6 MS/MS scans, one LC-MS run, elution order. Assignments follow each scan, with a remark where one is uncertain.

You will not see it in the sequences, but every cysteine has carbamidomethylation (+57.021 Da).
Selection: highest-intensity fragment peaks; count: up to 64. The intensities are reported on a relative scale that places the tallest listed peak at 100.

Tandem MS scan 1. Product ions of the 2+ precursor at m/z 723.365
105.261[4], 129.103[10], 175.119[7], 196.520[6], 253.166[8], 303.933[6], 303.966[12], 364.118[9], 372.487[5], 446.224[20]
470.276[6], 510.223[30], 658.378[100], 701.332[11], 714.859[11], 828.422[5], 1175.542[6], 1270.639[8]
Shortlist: unassigned

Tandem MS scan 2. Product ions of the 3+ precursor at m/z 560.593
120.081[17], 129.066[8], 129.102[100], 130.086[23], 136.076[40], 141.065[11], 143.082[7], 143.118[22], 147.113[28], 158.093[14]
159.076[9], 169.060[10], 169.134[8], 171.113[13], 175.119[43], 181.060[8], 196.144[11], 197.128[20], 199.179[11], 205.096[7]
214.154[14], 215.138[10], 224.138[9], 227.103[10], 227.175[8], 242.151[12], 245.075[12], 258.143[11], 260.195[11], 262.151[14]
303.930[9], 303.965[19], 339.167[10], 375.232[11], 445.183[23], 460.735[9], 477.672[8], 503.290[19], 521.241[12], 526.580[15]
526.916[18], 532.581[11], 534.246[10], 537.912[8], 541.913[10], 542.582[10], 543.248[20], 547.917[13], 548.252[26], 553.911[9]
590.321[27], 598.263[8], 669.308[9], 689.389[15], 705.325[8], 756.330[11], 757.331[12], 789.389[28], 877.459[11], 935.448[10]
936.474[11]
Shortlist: no peptide assigned

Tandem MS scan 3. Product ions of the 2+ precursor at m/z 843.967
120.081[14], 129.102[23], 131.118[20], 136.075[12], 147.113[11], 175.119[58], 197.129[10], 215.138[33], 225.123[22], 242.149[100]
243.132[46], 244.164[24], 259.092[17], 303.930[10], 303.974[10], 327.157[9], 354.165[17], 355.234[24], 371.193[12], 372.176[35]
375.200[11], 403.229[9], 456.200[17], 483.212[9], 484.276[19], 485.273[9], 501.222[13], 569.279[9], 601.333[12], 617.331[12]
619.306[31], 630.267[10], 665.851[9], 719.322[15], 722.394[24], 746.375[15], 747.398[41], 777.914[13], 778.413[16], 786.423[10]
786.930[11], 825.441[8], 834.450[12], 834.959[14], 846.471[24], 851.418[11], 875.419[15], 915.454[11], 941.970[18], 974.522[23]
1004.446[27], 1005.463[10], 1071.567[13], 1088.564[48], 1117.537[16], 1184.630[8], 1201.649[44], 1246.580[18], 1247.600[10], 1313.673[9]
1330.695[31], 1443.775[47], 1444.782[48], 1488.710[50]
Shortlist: none found
Seems to contain ions of: IQLELNQVKSEIDR, charge 2, m/z 842.96; its peaks: y1 175.119, b2 242.149, b3 355.234, y3 403.229, b4 484.276, y5 619.306, y6 747.398, y7 846.471, y8 974.522, y9 1088.564, y10 1201.649, y11 1330.695, y12 1443.775

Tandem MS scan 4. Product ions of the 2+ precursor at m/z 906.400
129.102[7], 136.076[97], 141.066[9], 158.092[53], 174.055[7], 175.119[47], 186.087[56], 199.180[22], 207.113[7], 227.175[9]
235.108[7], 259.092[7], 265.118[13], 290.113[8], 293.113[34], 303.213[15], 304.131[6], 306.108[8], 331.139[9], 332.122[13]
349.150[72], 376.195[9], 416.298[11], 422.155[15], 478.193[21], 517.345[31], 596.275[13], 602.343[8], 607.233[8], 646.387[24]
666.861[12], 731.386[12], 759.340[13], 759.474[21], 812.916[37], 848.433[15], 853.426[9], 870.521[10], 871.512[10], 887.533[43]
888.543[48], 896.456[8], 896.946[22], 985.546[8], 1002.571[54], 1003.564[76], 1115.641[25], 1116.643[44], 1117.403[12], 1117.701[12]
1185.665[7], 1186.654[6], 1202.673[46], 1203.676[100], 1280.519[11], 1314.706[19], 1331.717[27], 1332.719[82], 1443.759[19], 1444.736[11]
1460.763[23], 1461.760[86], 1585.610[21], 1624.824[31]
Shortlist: no confident match
Seems to contain ions of: NAYEESLDQLETLKR, charge 2, m/z 904.95; its peaks: y1 175.119, b2 186.087, y2 303.213, b3 349.150, y3 416.298, b4 478.193, y4 517.345, b5 607.233, y5 646.387, y6 759.474, y7 887.533, y9 1115.641, y10 1202.673, y11 1331.717, y12 1460.763

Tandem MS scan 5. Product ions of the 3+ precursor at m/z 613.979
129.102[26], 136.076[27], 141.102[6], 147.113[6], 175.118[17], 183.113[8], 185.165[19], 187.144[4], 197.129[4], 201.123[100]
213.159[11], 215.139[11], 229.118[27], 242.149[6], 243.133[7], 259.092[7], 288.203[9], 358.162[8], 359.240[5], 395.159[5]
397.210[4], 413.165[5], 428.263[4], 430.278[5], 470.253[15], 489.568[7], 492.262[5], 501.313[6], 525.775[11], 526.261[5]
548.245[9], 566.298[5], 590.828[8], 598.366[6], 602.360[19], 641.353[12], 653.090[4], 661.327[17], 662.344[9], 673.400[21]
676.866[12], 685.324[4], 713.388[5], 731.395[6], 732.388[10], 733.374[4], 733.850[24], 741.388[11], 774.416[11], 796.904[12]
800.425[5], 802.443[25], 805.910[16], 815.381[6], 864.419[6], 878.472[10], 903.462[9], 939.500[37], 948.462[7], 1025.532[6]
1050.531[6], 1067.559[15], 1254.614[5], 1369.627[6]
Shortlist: not identified
Seems to contain ions of: RFDEILEASDGIM(ox)VAR, charge 3, m/z 613.31; its peaks: y1 175.118, y4 492.262, b4 548.245, b5 661.327, b6 774.416, y8 864.419, b7 903.462

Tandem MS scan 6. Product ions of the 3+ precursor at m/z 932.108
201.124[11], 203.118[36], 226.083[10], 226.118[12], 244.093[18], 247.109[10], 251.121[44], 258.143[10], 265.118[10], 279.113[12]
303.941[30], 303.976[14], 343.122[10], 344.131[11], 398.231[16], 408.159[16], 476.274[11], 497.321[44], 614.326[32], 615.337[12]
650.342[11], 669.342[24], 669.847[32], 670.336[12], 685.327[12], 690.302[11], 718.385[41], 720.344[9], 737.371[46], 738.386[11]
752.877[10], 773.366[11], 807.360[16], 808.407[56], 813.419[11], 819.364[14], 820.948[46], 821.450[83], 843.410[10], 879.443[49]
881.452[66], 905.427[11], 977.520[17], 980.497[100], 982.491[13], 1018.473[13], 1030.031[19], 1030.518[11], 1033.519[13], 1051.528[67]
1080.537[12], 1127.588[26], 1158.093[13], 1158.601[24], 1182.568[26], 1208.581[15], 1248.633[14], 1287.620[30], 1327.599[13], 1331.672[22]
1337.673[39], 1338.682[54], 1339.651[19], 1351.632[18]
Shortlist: no peptide assigned

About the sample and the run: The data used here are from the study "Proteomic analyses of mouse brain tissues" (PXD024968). organism=Mus musculus. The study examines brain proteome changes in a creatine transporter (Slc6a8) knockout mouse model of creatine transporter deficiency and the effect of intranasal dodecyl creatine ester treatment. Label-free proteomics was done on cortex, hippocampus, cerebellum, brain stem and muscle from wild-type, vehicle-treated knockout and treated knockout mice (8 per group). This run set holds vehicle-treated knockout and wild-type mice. Tissue proteins run briefly into an SDS-PAGE gel, single band excised, trypsin digested; label-free shotgun LC-MS/MS on a Q Exactive HF; Mascot search against mouse SwissProt. Digestion was done with trypsin. Instrument: Q Exactive HF, HCD.